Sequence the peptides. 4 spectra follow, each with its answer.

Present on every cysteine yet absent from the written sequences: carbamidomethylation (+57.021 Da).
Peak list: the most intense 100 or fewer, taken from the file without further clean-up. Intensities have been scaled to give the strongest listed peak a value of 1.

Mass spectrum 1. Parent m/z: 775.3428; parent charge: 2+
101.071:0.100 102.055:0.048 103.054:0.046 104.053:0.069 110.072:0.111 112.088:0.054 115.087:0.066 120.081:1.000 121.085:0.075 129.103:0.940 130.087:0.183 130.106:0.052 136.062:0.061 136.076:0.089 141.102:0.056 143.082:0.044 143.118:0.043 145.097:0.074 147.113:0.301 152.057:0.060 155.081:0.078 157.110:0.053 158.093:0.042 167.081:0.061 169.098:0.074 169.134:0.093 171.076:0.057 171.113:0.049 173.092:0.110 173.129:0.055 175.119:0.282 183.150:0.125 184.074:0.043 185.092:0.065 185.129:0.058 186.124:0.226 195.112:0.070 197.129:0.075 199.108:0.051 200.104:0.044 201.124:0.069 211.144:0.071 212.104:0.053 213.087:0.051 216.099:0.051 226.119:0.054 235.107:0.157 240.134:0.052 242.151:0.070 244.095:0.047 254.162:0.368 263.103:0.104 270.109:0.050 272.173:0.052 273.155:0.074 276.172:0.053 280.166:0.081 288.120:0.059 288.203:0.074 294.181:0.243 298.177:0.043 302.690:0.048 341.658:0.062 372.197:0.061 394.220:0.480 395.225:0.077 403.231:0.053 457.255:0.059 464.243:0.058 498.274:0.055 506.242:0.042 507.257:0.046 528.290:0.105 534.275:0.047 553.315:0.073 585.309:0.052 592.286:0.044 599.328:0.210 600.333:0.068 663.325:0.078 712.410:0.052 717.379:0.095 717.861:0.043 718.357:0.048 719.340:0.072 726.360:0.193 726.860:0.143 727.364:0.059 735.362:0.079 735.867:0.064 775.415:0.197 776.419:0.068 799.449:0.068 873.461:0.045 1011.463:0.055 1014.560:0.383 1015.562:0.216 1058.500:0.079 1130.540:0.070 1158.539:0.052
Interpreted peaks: 147.113 [y1 +K], 294.181 [y2 +F], 498.274 [y4 +GF], 585.309 [y5 +S], 1058.500 [y10], 254.162 [b2 +RP], 129.103 [y1-H2O], 130.087 [y1-NH3], 276.172 [y2-H2O], 394.220 [b4-H3PO4], 1011.463 [b11-H3PO4], 506.242 [b11-H3PO4²⁺], 1158.539 [b12-H3PO4], 726.360 [p-H3PO4²⁺], 104.053 [imm M], 112.088 [imm R-NH3], 120.081 [imm F], 121.085 [imm F+i], 130.106 [y1-H2O+i], 395.225 [b4-H3PO4+i], 726.860 [p-H3PO4²⁺+i], 727.364 [p-H3PO4²⁺+2i]
Candidate: RPGT(+79.97)PSASMSGFFK (prob. 0.90)
Cleavages seen: 6 of 13 | Organism: Neurospora crassa | Stretches of unproven order: R1-P2, G3-T4, P5-M9, G11-F12

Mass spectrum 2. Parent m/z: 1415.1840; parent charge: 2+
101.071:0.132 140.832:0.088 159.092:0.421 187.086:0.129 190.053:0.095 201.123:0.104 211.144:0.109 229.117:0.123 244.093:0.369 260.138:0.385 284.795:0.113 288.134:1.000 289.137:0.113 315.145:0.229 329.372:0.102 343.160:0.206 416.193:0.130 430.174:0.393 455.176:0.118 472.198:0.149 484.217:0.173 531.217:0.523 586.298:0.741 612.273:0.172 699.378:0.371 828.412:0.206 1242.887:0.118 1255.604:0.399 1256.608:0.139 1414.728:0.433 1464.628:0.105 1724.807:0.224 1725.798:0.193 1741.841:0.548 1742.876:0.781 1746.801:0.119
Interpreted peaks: 586.298 [y5], 699.378 [y6 +I], 828.412 [y7 +E], 1255.604 [y11], 1741.841 [y15], 288.134 [b2 +TW], 416.193 [b3 +Q], 531.217 [b4 +D], 244.093 [y2-H2O], 612.273 [b5-H2O], 260.138 [a2], 201.123 [internal VE-CO], 211.144 [internal LP], 229.117 [internal VE], 315.145 [internal WQ], 343.160 [internal QDV], 430.174 [internal WQD], 101.071 [imm Q], 159.092 [imm W], 289.137 [b2+i], 1256.608 [y11+i]
Candidate: TWQDVESELPIFEGQELEIRPAEN (prob. 0.90)
Cleavages seen: 8 of 23 | Organism: Neurospora crassa | Stretches of unproven order: T1-W2, V5-L9, P10-E13, G14-L17, R20-N24

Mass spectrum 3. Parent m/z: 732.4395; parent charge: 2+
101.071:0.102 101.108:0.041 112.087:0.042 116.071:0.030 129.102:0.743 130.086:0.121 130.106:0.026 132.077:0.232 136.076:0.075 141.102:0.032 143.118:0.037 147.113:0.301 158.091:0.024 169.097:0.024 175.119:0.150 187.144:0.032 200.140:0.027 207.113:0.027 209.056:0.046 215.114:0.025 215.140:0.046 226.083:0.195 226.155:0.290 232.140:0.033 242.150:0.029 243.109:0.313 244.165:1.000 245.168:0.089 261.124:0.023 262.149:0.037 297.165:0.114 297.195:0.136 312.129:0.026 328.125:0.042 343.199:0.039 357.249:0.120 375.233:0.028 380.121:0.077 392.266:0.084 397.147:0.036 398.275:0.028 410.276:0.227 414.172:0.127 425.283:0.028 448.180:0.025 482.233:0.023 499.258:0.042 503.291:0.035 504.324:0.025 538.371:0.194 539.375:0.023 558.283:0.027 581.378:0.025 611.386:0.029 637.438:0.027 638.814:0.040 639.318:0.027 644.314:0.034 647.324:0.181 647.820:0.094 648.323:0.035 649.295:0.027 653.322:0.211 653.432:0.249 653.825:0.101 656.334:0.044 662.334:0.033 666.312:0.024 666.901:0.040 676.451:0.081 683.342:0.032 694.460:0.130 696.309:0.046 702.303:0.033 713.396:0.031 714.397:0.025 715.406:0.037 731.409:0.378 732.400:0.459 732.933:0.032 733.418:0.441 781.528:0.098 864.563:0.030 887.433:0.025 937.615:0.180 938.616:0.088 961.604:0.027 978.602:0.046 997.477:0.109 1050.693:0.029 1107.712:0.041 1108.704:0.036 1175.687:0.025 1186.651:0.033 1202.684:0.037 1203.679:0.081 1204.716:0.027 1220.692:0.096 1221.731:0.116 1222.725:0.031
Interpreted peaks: 147.113 [y1 +K], 244.165 [y2 +P], 357.249 [y3 +L], 653.432 [y6 +PAK], 781.528 [y7 +K], 937.615 [y9 +GV], 1050.693 [y10 +L], 1107.712 [y11 +G], 611.386 [y12²⁺ +N], 243.109 [b2 +NQ], 414.172 [b4 +NG], 683.342 [b7 +LGV], 129.102 [y1-H2O], 130.086 [y1-NH3], 226.155 [y2-H2O], 666.901 [y13-NH3²⁺], 226.083 [b2-NH3], 397.147 [b4-NH3], 666.312 [b7-NH3], 1202.684 [b12-H2O], 1203.679 [b12-NH3], 215.114 [a2], 398.275 [internal LGVK], 410.276 [internal PAKL], 425.283 [internal KPAK], 101.071 [imm Q], 101.108 [imm K], 130.106 [y1-H2O+i], 245.168 [y2+i], 938.616 [y9+i]
Candidate: NQNGLGVKPAKLPK (prob. 0.99)
Cleavages seen: 9 of 13 | Organism: Neurospora crassa | Stretches of unproven order: N1-Q2, G6-V7, P9-K11

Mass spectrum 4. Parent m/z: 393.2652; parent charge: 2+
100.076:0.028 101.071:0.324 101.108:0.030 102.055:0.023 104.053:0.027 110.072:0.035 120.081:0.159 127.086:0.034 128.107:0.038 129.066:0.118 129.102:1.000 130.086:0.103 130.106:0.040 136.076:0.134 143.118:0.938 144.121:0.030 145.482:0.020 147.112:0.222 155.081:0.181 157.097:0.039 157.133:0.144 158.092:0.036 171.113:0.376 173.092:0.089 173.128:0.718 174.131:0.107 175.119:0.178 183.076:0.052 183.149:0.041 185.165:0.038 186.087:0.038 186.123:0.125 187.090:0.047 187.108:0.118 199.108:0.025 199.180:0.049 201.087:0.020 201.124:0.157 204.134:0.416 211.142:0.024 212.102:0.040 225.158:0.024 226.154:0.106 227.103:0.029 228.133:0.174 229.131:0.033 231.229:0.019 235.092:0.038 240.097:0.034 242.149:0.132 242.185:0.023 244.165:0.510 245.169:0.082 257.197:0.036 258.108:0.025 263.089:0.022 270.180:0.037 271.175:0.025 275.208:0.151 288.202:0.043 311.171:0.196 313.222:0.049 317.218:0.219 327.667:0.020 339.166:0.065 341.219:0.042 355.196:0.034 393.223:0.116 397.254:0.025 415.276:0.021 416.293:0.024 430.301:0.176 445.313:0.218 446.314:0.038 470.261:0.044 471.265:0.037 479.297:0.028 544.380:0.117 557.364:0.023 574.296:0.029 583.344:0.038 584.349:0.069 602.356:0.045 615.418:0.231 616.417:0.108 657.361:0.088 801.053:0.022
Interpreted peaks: 147.112 [y1 +K], 204.134 [y2 +G], 317.218 [y3 +L], 416.293 [y4 +V], 544.380 [y5 +K], 615.418 [y6 +A], 171.113 [b2 +GL], 242.149 [b3 +A], 129.102 [y1-H2O], 130.086 [y1-NH3], 186.123 [y2-H2O], 187.108 [y2-NH3], 226.154 [b5-H2O²⁺], 143.118 [a2], 270.180 [internal VLG], 313.222 [internal LAK], 101.108 [imm K], 130.106 [y1-H2O+i], 144.121 [a2+i], 616.417 [y6+i]
Candidate: GLAKVLGK (prob. 0.99)
Cleavages seen: 6 of 7 | Organism: Neurospora crassa | Stretches of unproven order: G1-L2

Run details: The sample under study is from Neurospora crassa. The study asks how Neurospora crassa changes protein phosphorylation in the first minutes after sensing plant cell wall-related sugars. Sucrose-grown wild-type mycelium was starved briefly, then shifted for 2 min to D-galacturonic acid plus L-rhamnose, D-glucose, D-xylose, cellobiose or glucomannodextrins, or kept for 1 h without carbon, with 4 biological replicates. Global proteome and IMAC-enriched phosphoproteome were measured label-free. Peptides were produced with trypsin as the protease. Tandem mass spectra were obtained on Q Exactive.